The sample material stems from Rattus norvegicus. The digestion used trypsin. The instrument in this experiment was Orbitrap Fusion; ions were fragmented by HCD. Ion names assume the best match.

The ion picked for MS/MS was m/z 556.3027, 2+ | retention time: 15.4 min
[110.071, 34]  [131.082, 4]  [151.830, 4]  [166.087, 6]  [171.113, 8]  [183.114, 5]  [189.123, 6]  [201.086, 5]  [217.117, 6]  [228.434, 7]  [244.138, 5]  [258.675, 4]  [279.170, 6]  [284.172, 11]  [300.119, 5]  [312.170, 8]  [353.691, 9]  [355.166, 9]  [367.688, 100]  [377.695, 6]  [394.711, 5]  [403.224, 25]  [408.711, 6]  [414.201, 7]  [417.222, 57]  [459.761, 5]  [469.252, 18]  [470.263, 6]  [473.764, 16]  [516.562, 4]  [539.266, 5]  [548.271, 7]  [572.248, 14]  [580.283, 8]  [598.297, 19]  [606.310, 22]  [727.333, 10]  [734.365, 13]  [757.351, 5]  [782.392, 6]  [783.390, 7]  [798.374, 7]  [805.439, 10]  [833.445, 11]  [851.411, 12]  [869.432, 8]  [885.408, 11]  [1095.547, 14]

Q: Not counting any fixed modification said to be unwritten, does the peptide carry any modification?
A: No, nothing to report.

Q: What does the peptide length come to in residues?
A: The peptide has 9 residues.

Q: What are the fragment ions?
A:
110.071,imm(H)
166.087,y1
244.138,b2
279.170,y2
367.688,b6^2+
377.695,y6-NH3^2+
408.711,b7-NH3^2+
417.222,b7^2+
469.252,b4
473.764,b8^2+
606.310,b5
734.365,b6
805.439,a7
833.445,b7

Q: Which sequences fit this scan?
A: SRPQHQVLF, probability 0.99

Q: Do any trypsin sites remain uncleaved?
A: Zero missed sites.

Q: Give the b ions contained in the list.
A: b2, b4, b5, b6, b7 and b8.